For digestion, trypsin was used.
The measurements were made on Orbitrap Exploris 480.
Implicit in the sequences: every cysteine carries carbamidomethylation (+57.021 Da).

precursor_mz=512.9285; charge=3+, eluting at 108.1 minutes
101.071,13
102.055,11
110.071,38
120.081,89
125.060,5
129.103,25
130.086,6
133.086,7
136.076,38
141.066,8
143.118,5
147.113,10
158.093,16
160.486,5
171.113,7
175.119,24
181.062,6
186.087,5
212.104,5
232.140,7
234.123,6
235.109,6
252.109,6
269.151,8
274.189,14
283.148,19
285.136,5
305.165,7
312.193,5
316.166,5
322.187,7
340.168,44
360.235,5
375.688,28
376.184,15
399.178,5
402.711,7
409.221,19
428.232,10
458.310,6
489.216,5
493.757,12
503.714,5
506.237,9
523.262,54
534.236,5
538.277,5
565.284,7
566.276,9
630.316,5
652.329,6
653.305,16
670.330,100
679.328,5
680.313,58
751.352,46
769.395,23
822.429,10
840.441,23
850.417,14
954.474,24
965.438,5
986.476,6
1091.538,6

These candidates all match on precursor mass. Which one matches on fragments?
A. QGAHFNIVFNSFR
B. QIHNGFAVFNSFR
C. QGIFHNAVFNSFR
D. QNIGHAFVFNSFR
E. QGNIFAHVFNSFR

It's C: QGIFHNAVFNSFR. Matched b and y ion counts: 7 for A, 7 for B, 10 for C, 6 for D and 7 for E.

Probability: 99%
Fragment ions: 101.071 (a1); 110.071 (immonium H); 120.081 (immonium F); 143.118 (internal-GI-CO); 158.093 (a2); 171.113 (internal-GI); 175.119 (y1); 186.087 (b2); 235.109 (internal-SF); 252.109 (internal-HN); 283.148 (b5-H2O^2); 285.136 (internal-FH); 322.187 (y2); 340.168 (b6-H2O^2); 375.688 (b7-H2O^2); 376.184 (b7-NH3^2); 399.178 (internal-FHN); 409.221 (y3); 428.232 (b4-H2O); 506.237 (y4-NH3); 523.262 (y4); 565.284 (b5-H2O); 566.276 (b5-NH3); 653.305 (y5-NH3); 670.330 (y5); 679.328 (b6-H2O); 680.313 (b6-NH3); 751.352 (b7-NH3); 769.395 (y6); 822.429 (y7-H2O); 840.441 (y7); 850.417 (b8-NH3); 954.474 (y8); 1091.538 (y9)